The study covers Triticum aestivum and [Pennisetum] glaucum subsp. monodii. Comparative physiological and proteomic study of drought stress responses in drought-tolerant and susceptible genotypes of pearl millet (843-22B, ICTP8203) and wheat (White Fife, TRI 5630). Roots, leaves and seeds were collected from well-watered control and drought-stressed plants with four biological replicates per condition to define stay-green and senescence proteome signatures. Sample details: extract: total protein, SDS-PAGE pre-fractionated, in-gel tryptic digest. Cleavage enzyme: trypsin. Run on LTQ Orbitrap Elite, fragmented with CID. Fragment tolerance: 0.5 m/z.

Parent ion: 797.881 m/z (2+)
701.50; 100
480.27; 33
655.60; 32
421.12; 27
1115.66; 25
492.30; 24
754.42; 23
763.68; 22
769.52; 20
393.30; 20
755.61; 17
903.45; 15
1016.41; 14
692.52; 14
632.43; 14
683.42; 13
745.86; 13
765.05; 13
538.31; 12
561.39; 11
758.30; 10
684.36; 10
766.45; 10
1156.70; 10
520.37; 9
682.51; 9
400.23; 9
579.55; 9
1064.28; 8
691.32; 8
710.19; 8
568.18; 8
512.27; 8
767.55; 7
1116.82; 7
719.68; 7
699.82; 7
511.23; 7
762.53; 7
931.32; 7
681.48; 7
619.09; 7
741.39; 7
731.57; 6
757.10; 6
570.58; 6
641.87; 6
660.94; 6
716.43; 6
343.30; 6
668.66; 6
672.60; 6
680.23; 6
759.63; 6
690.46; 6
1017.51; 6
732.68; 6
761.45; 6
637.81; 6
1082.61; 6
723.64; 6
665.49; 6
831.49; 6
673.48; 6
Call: (ac)-ANM(ox)QESLALVGTM(ox)R (0.99)
Mods: acetylation on the N-terminus, oxidation on M3 and oxidation on M13 | Calculated mass: 1593.7491 Da | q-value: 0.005
Ion assignments:
701.50 b6-H2O
480.27 y4
1115.66 b10
763.68 y7
903.45 b8
1016.41 b9
692.52 y6
632.43 b5
561.39 y5-H2O
579.55 y5
691.32 a6
1116.82 b10 isotope
1017.51 b9 isotope